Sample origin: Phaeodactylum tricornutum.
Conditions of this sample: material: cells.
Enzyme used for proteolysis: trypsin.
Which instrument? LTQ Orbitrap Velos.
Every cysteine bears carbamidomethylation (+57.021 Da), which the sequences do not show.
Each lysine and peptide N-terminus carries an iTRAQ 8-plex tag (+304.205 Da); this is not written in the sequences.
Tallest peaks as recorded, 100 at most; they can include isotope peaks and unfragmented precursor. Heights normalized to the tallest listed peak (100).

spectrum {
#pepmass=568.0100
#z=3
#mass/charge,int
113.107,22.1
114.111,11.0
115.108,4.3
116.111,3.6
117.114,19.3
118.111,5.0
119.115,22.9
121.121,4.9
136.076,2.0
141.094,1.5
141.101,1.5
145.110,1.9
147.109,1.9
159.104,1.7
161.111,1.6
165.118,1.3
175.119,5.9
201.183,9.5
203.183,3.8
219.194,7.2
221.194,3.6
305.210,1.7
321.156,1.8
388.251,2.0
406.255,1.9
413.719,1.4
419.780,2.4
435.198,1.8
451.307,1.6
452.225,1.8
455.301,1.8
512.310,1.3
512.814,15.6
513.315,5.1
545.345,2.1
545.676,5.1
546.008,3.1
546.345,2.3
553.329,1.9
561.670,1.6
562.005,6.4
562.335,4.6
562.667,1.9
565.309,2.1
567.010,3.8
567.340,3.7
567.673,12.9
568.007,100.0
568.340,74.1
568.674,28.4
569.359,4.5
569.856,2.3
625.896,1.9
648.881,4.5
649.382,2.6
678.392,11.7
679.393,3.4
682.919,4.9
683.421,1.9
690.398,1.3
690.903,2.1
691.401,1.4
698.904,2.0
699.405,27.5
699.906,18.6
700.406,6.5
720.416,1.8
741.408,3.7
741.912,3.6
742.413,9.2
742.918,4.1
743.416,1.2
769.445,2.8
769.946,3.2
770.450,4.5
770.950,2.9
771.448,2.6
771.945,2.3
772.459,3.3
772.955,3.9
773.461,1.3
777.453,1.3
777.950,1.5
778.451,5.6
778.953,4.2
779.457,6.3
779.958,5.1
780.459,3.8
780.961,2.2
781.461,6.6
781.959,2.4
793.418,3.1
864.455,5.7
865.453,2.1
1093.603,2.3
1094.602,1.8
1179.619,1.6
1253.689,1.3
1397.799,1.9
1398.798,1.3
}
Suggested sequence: TKADLINYR, probability 0.99
PTMs: only the fixed ones
Formula: C62[13C]14H128N20[15N]2O21
Monoisotopic mass: 1701.0035 Da
Precursor mass error: +2.8 ppm
Protein's organism: Phaeodactylum tricornutum
Neutral mass: 1701.008 Da
Order taken from the database: none
Peaks accounted for: 113.107 reporter, 114.111 reporter, 115.108 reporter, 116.111 reporter, 117.114 reporter, 118.111 reporter, 119.115 reporter, 121.121 reporter, 136.076 imm. Y, 175.119 y1, 305.210 cleaved tag, 321.156 y2-NH3, 406.255 b1, 419.780 b2++, 435.198 y3-NH3, 452.225 y3, 455.301 b3++, 512.814 b4++, 513.315 b4++ 13C, 562.005 prec-H2O+++, 562.335 prec-H2O+++ 13C, 562.667 prec-H2O+++ 13C2, 565.309 y4, 568.007 prec+++, 568.340 prec+++ 13C, 568.674 prec+++ 13C2, 625.896 b6++, 648.881 y8++, 649.382 y8++ 13C, 678.392 y5, 679.393 y5 13C, 682.919 b7++, 683.421 b7++ 13C, 793.418 y6, 864.455 y7, 865.453 y7 13C